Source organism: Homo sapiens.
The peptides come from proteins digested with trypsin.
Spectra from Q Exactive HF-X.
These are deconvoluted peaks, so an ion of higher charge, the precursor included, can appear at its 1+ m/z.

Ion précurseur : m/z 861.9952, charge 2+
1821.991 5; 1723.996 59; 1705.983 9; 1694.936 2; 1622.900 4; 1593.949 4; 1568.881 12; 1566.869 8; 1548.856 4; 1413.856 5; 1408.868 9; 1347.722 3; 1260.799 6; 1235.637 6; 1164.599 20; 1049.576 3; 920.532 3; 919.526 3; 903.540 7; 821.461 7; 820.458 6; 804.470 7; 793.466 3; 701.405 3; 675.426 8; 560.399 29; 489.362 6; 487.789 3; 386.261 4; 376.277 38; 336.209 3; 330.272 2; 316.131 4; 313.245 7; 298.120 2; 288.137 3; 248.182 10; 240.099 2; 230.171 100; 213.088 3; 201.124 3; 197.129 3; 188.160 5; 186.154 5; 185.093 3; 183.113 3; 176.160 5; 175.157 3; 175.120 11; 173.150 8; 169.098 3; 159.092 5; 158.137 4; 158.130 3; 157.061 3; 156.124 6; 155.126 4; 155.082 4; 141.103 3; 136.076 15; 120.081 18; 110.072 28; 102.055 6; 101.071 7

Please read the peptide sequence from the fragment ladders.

Precursor record: m/z 861.9952 | charge 2+ | neutral mass 1721.976 Da.

Start at 19.018 (water plus a proton) and follow the y series from the C-terminus:
y1 376.277: +357.259 = K(+229.16)
y2 489.362: +113.085 = L/I
y3 560.399: +71.037 = A
y4 675.426: +115.027 = D
y5 804.470: +129.044 = E
y6 903.540: +99.070 = V
y7 1260.799: +357.259 = K(+229.16)
y9 1593.949: +333.150 = a gap, perhaps F + W
Intact peptide (MH+) less the final y ion: 129.03 = E

The b-ion series, read from the N-terminus, with a start of 1.007 (one proton):
b2 316.131: +315.124 = a gap, perhaps E + W
b4 820.458: +504.327 = a gap, perhaps F + K(+229.16)
b5 919.526: +99.068 = V
b ion 1347.722: +428.196 = a gap of unknown composition
Beyond the last b ion, up to the whole peptide (MH+, less water): 357.25 = K(+229.16)

Given the precursor mass, the b ion at 316.131 and the y ion at 1593.949 break bonds that are 186.09 apart: W
Given the precursor mass, the b ion at 316.131 and the y ion at 1260.799 break bonds that are 147.06 apart: F

The spectrum matches EWFK[TMT6plex]VEDAIK[TMT6plex], whose calculated mass is 1721.976 Da. The mass differences alone cannot distinguish L from I.

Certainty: 99%
Fragment matches:
102.055	a1
120.081	imm. F
159.092	imm. W
230.171	cleaved tag
288.137	a2
298.120	b2-H2O
316.131	b2
376.277	y1
489.362	y2
560.399	y3
675.426	y4
701.405	int(K[TMT6plex]VED)
804.470	y5
820.458	b4
903.540	y6
919.526	b5
920.532	b5 M+1
1260.799	y7
1347.722	b9
1593.949	y9